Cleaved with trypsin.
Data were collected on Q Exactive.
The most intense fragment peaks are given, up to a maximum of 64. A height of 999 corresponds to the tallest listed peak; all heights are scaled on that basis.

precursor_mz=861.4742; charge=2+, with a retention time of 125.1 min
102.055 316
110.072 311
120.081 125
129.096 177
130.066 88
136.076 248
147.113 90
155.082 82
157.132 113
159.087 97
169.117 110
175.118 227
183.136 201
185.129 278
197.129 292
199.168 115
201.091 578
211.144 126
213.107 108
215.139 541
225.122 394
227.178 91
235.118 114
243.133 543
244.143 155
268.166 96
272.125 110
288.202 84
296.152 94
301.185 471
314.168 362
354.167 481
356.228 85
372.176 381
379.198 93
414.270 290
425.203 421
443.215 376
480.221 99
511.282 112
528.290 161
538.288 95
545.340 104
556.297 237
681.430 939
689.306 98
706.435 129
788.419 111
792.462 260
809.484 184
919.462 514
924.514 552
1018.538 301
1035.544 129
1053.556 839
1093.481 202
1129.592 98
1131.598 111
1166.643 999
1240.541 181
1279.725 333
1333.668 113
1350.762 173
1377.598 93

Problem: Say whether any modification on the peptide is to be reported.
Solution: Negative.

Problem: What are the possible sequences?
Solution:
1. ELEALLEDQPGLLGPK: 90%

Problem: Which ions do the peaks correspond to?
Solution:
1166.643 y(11)
681.430 y(7)
1053.556 y(10)
924.514 y(9)
243.133 b(2)
215.139 a(2)
354.167 b(3)-H2O
301.185 y(3)
425.203 b(4)-H2O
225.122 b(2)-H2O
372.176 b(3)
443.215 b(4)
1279.725 y(12)
102.055 a(1)
414.270 y(4)
185.129 internal AL
792.462 y(8)-NH3
556.297 b(5)
809.484 y(8)
1350.762 y(13)
1035.544 y(10)-H2O
157.132 internal AL-CO
268.166 internal PGL
538.288 b(5)-H2O
147.113 y(1)
155.082 internal PG